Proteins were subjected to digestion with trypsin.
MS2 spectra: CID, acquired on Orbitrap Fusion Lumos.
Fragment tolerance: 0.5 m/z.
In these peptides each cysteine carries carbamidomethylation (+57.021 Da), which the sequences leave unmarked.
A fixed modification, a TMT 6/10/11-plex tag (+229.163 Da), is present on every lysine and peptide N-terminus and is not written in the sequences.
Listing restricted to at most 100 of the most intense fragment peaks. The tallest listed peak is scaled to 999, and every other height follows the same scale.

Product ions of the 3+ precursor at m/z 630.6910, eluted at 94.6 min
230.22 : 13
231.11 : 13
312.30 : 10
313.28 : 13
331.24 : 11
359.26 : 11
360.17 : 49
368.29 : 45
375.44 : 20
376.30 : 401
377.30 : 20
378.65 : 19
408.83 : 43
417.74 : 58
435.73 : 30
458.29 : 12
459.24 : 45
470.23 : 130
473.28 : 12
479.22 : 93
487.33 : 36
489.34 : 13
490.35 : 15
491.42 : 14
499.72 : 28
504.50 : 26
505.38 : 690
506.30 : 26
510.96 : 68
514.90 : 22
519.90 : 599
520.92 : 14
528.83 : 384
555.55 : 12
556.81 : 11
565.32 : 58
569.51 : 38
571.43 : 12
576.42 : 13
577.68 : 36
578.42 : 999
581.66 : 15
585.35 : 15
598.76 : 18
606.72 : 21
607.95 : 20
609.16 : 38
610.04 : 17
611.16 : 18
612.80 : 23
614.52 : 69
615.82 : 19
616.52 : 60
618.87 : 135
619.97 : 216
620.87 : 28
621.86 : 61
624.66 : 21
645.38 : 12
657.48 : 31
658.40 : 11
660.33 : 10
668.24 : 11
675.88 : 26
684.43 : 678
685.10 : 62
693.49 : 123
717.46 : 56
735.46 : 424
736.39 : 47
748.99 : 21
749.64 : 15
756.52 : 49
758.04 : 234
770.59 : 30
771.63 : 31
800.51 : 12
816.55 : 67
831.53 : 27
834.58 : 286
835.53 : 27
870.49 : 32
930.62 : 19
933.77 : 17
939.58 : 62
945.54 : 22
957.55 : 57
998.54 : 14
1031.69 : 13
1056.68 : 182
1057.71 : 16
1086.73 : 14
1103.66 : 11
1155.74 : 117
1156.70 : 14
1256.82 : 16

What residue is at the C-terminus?
Lysine (K)

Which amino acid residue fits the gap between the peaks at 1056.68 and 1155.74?
That is a gap of 99.06, so it matches valine (V) (residue mass 99.07).

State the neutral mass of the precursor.
By the relation M = (m/z − 1.00728) × 3, M is 1889.051 Da.

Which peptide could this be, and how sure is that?
1. IEANVNSVVTEEK (high)

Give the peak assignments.
578.42: b9++; 505.38: y2; 684.43: b11-H2O++; 519.90: b8-H2O++; 735.46: y4; 376.30: y1; 528.83: b8++; 834.58: y5; 758.04: b12++; 619.97: b10-H2O++; 1056.68: b8; 470.23: b7-H2O++; 693.49: b11++; 1155.74: b9; 479.22: b7++; 510.96: y7++; 816.55: y5-H2O; 939.58: b7-H2O; 957.55: b7; 717.46: y4-H2O; 756.52: b5; 736.39: y4 13C; 368.29: y4++; 569.51: b9-H2O++; 487.33: y2-H2O; 870.49: b6; 657.48: b4; 835.53: y5 13C; 506.30: y2 13C; 748.99: b12-H2O++; 377.30: y1 13C; 1057.71: b8 13C; 1156.70: b9 13C; 658.40: b4 13C

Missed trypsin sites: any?
It has none.

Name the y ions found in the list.
y1, y2, y4, y5 and y7.